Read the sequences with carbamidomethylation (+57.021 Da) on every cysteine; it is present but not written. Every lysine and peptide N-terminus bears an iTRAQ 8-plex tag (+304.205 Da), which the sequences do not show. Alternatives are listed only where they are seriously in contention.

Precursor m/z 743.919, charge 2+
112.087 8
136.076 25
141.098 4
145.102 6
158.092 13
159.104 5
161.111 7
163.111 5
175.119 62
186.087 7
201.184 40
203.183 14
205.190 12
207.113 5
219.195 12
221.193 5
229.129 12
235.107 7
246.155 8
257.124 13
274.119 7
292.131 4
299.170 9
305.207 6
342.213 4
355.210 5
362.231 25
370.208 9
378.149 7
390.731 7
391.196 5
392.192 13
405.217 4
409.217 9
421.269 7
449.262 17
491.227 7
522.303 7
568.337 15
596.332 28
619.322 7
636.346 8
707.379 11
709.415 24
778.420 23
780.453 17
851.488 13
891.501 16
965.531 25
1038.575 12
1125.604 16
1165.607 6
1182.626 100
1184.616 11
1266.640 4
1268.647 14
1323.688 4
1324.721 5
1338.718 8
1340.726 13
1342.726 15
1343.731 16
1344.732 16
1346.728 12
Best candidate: GSFLAANLYAR [0.99]
Modifications: only the fixed ones
Chemical formula: C61[13C]7H107N18[15N]O18
Monoisotopic mass: 1485.8247 Da
Bond coverage: 10 of 10
From protein: Coatomer subunit beta (COPbeta, B7FZV8)
Taxon: Phaeodactylum tricornutum
Neutral mass: 1485.823 Da
Residues whose order the peaks leave open: none
Identified fragments: {"imm R-NH3": 112.087, "imm Y": 136.076, "y1-NH3": 158.092, "y1": 175.119, "internal AN": 186.087, "internal SF-CO": 207.113, "y2-NH3": 229.129, "internal SF": 235.107, "y2": 246.155, "internal AAN": 257.124, "internal ANL": 299.170, "b1": 362.231, "internal LAAN": 370.208, "internal NLY": 391.196, "y3-NH3": 392.192, "y3": 409.217, "a2": 421.269, "b2": 449.262, "y4": 522.303, "a3": 568.337, "b3": 596.332, "y5-NH3": 619.322, "y5": 636.346, "y6": 707.379, "b4": 709.415, "y7": 778.420, "b5": 780.453, "b6": 851.488, "y8": 891.501, "b7": 965.531, "y9": 1038.575, "y10": 1125.604}

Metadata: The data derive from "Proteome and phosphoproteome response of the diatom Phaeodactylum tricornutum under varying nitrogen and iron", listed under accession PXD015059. Species sampled: Phaeodactylum tricornutum. Experimental condition: material: cells. The protein sample was treated with trypsin for digestion. Acquisition instrument: LTQ Orbitrap Velos.